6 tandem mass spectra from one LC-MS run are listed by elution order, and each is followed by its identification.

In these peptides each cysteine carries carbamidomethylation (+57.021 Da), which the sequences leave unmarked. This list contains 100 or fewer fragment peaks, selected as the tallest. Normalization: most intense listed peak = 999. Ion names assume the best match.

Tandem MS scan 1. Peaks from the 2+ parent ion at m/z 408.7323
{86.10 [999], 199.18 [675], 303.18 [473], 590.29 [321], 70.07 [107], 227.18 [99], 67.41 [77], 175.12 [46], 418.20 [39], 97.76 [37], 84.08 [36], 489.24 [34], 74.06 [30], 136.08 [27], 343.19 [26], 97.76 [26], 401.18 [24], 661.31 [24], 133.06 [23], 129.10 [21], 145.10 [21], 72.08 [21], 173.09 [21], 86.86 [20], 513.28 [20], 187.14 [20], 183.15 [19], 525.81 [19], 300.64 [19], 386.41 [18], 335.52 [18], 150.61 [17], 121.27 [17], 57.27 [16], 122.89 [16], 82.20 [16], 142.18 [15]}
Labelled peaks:
* 175.12 = y1
* 303.18 = y2
* 418.20 = y3
* 489.24 = y4
* 590.29 = y5
* 227.18 = b2
* 401.18 = y3-NH3
* 343.19 = y6-H2O++
* 199.18 = a2
* 145.10 = internal TA-CO
* 173.09 = internal TA
* 74.06 = Imm-T
* 86.10 = Imm-L/I
Likeliest peptide: LITADQR
Certainty: 0.99
Elemental formula: C34H61N11O12 | Theoretical neutral mass: 815.4501 Da | Error: -0.1 ppm | Explained intensity: 81% | Bonds covered: 5 of 6 | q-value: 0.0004 | Protein's organism: Homo sapiens | Measured neutral mass: 815.450 Da

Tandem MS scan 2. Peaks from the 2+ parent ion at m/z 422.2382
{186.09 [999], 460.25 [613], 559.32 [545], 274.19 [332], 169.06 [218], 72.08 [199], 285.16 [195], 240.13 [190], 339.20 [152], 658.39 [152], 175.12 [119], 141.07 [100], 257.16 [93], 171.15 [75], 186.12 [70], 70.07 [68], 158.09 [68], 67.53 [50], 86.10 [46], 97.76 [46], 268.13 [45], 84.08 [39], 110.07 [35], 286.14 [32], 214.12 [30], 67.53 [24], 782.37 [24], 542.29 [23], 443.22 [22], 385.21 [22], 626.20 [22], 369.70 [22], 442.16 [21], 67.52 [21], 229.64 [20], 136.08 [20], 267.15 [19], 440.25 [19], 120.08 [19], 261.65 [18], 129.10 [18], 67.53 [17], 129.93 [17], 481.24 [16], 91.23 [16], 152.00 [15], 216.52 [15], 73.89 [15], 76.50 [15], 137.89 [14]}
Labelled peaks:
* 175.12 = y1
* 274.19 = y2
* 460.25 = y4
* 559.32 = y5
* 658.39 = y6
* 186.09 = b2
* 285.16 = b3
* 443.22 = y4-NH3
* 542.29 = y5-NH3
* 169.06 = b2-NH3
* 268.13 = b3-NH3
* 158.09 = a2
* 257.16 = a3
* 186.12 = internal NV-CO
* 214.12 = internal NV
* 286.14 = internal VGE
* 385.21 = internal VVGE
* 72.08 = Imm-V
Likeliest peptide: ANVVGEVR
Certainty: 0.99
Elemental formula: C35H62N12O12 | Theoretical neutral mass: 842.4610 Da | Error: +1.0 ppm | Explained intensity: 76% | Bonds covered: 5 of 7 | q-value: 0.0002 | Protein's organism: Homo sapiens | Measured neutral mass: 842.462 Da

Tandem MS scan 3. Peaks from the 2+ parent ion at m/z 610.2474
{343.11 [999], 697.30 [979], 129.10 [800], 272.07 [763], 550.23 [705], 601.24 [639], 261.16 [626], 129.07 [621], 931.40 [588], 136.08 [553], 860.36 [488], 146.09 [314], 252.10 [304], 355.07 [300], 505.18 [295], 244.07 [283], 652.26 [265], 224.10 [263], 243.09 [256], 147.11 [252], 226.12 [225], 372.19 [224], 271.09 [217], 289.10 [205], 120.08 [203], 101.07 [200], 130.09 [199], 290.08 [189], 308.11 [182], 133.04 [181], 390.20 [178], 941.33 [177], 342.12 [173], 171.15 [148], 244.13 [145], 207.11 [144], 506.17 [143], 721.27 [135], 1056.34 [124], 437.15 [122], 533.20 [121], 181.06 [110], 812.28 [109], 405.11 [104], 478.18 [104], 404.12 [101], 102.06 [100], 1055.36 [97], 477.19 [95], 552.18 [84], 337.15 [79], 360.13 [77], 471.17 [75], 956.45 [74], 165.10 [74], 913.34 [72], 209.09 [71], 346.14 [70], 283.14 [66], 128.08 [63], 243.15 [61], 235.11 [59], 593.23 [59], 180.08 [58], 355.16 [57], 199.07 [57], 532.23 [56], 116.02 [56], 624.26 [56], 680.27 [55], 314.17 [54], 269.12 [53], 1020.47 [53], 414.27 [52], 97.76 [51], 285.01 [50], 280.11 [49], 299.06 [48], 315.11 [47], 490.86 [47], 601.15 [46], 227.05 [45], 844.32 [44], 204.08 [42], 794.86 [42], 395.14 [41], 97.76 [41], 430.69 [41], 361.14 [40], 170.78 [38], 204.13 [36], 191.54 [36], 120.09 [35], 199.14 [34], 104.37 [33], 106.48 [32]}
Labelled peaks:
* 147.11 = y1
* 261.16 = y2
* 390.20 = y3
* 550.23 = y4
* 697.30 = y5
* 860.36 = y6
* 430.69 = y6++
* 931.40 = y7
* 289.10 = b2
* 360.13 = b3
* 129.10 = y1-H2O
* 130.09 = y1-NH3
* 243.15 = y2-H2O
* 244.13 = y2-NH3
* 372.19 = y3-H2O
* 533.20 = y4-NH3
* 680.27 = y5-NH3
* 271.09 = b2-H2O
* 272.07 = b2-NH3
* 342.12 = b3-H2O
* 343.11 = b3-NH3
* 505.18 = b4-H2O
* 506.17 = b4-NH3
* 652.26 = b5-H2O
* 812.28 = b6-H2O
* 941.33 = b7-H2O
* 101.07 = a1
* 601.24 = prec-H2O++
* 207.11 = internal AY-CO
* 235.11 = internal AY
* 280.11 = internal FC-CO
* 290.08 = internal CE
* 308.11 = internal FC
* 395.14 = internal CAY
* 404.12 = internal CEN
* 437.15 = internal FCE
* 471.17 = internal YFC
* 102.06 = Imm-E
* 120.08 = Imm-F
* 133.04 = Imm-C(cam)
* 136.08 = Imm-Y
Likeliest peptide: QCAYFCENK
Certainty: 0.99
Elemental formula: C51H74N14O17S2 | Theoretical neutral mass: 1218.4798 Da | Error: +0.4 ppm | Explained intensity: 68% | Bonds covered: 7 of 8 | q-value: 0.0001 | Protein's organism: Homo sapiens | Measured neutral mass: 1218.480 Da

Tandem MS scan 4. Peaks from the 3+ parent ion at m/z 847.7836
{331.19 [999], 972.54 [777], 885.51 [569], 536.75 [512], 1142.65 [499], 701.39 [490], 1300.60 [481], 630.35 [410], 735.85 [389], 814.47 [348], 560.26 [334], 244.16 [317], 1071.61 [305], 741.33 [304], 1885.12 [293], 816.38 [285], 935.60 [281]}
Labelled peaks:
* 244.16 = y2
* 331.19 = y3
* 630.35 = y5
* 701.39 = y6
* 814.47 = y7
* 885.51 = y8
* 972.54 = y9
* 1071.61 = y10
* 1142.65 = y11
* 560.26 = b6
* 816.38 = b9
* 1300.60 = b14
Likeliest peptide: ISSGSQGAQGQALDVAVSALAWLSPK
Certainty: 0.90
Elemental formula: C111H181N31O37 | Theoretical neutral mass: 2540.3235 Da | Error: +2.2 ppm | Explained intensity: 77% | Bonds covered: 12 of 25 | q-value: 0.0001 | Protein's organism: Homo sapiens | Measured neutral mass: 2540.329 Da

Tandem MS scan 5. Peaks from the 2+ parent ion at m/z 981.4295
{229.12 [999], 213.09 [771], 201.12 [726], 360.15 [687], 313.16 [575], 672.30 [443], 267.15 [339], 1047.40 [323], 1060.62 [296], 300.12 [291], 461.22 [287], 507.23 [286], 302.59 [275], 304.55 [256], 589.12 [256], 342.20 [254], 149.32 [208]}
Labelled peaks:
* 313.16 = y2
* 672.30 = y5
* 229.12 = b2
* 342.20 = b3
* 201.12 = a2
* 213.09 = internal PD
* 360.15 = internal PDF
* 507.23 = internal PDFF
Likeliest peptide: DILNPDSSMETSPDFFF
Certainty: 0.90
Elemental formula: C88H124N18O31S | Theoretical neutral mass: 1960.8401 Da | Error: +2.2 ppm | Explained intensity: 65% | Bonds covered: 4 of 16 | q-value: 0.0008 | Protein's organism: Homo sapiens | Measured neutral mass: 1960.844 Da

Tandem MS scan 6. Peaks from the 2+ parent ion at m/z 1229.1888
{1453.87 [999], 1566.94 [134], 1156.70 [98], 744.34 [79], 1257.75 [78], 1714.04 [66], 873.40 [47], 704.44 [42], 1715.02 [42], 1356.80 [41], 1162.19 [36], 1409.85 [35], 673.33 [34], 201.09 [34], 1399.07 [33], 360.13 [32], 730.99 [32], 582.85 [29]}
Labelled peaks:
* 704.44 = y6
* 1156.70 = y10
* 1257.75 = y11
* 1356.80 = y12
* 1453.87 = y13
* 1566.94 = y14
* 1714.04 = y15
* 201.09 = b2
* 744.34 = b7
* 873.40 = b8-H2O
Likeliest peptide: AELATEEFLPVTPILEGFVILR
Certainty: 0.90
Elemental formula: C116H185N25O33 | Theoretical neutral mass: 2456.3567 Da | Error: +2.6 ppm | Explained intensity: 86% | Bonds covered: 8 of 21 | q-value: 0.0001 | Protein's organism: Homo sapiens | Measured neutral mass: 2456.363 Da

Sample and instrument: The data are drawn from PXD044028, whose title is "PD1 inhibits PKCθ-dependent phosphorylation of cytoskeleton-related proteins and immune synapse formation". The biological source of the sample is Homo sapiens. Conditions of this sample: material: primary CD4 T cells; extract: anti-PKCθ immunoprecipitation. The peptides result from digestion with trypsin.